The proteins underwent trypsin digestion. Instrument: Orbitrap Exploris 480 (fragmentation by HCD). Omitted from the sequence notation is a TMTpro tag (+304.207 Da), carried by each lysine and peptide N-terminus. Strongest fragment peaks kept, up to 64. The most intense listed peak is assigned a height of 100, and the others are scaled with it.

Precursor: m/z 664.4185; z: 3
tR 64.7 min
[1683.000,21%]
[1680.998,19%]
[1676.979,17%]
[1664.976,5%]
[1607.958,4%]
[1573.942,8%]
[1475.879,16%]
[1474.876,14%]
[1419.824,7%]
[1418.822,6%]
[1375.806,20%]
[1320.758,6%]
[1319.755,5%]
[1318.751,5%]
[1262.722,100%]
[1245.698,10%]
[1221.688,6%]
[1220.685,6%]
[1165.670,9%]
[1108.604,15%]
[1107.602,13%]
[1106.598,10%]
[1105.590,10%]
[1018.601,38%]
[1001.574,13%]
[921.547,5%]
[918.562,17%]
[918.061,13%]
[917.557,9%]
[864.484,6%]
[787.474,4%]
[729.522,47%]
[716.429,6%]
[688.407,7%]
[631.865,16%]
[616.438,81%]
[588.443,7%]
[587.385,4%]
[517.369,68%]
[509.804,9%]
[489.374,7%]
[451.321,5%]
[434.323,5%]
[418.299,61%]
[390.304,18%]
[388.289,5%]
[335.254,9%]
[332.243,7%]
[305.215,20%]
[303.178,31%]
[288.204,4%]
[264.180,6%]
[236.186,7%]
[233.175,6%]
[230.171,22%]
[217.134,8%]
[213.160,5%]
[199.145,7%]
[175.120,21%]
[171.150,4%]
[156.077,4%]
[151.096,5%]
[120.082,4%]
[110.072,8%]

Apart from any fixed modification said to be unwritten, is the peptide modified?
Nope.

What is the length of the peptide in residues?
Its length is 12 residues.

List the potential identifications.
LVVLPFPGKEQR (near certain)

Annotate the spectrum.
120.082 imm. F; 171.150 int VV-CO; 175.120 y1; 199.145 int VV; 213.160 int VL; 303.178 y2; 305.215 tag ion; 390.304 a1; 418.299 b1; 489.374 a2; 509.804 y6++; 517.369 b2; 587.385 int PGK; 588.443 a3; 616.438 b3; 631.865 y8++; 688.407 y9++; 716.429 int PGKE; 729.522 b4; 787.474 y11++; 921.547 y5; 1001.574 y6-NH3; 1018.601 y6; 1165.670 y7; 1245.698 y8-NH3; 1262.722 y8; 1375.806 y9; 1474.876 y10; 1475.879 y10 M+1; 1573.942 y11

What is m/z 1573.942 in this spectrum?
m/z 1573.942 is y11: the last 11 residues (VVLPFPGKEQR), charge 1+.

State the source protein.
Fetuin-B (Fetub, Q9QXC1), residues 359 to 370.